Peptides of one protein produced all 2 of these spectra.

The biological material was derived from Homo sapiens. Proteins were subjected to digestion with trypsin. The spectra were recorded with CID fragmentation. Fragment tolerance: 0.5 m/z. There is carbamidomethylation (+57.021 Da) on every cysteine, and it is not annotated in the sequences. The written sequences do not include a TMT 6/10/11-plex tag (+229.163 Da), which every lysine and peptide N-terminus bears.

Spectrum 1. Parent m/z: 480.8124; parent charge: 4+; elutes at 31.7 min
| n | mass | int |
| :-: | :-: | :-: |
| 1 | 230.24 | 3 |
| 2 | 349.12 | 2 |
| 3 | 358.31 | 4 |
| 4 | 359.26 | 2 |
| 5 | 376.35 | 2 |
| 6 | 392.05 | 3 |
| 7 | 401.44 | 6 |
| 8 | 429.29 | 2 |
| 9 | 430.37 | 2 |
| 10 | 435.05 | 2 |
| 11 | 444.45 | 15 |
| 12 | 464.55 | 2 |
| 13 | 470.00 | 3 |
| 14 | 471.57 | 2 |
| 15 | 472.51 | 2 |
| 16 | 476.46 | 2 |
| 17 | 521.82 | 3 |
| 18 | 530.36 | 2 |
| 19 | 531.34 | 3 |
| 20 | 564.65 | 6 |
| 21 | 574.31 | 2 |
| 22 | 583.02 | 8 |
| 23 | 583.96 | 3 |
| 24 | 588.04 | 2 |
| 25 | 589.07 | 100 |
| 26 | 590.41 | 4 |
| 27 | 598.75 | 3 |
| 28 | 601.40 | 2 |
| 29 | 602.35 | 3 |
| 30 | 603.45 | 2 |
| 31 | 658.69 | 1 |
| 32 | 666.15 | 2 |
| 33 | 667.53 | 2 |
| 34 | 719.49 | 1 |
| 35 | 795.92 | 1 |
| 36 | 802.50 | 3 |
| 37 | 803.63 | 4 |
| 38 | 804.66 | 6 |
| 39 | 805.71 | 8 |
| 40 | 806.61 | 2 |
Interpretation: KQKEEITK
Posterior probability: 0.95
Identified fragments: 444.45 (b5+++), 590.41 (y3+), 376.35 (y1+)

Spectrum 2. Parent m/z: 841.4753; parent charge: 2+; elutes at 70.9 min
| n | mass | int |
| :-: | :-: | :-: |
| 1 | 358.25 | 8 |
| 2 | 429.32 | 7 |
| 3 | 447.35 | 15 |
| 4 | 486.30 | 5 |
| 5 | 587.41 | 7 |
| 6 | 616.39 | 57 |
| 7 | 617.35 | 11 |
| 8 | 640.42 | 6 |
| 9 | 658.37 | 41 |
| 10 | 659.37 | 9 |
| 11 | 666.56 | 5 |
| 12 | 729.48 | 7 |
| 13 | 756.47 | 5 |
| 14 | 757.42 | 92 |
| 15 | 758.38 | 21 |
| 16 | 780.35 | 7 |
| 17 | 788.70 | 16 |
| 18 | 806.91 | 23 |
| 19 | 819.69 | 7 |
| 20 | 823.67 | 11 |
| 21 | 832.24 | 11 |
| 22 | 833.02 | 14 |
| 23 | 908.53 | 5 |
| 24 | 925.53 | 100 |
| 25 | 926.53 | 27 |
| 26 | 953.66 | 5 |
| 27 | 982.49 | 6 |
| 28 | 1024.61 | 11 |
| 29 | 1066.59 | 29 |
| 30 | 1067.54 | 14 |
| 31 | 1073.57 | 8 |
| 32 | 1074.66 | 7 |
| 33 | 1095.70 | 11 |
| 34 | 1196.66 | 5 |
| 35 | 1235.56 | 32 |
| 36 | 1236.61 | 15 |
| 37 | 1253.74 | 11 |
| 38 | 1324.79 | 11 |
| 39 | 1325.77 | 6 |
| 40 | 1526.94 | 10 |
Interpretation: QAGTAVPPDVQTLR
Posterior probability: 0.99
Identified fragments: 925.53 (y8+), 757.42 (b6+), 616.39 (y5+), 658.37 (b5+), 1066.59 (b9+), 926.53 (y8+ isotope), 758.38 (b6+ isotope), 1067.54 (b9+ isotope), 1095.70 (y10+), 832.24 (prec-H2O++), 1324.79 (y13+), 1024.61 (y9+), 1253.74 (y12+), 617.35 (y5+ isotope), 659.37 (b5+ isotope), 358.25 (b1+), 587.41 (b4+), 729.48 (a6+), 429.32 (b2+), 1325.77 (y13+ isotope), 640.42 (b5-H2O+), 908.53 (y8-NH3+), 486.30 (b3+), 1196.66 (y11+)

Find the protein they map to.
Coiled-coil domain-containing protein 22 (CCDC22, O60826).

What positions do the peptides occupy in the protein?
QAGTAVPPDVQTLR (14-27), KQKEEITK (506-513).

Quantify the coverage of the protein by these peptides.
22 of 627 amino acid residues (4%).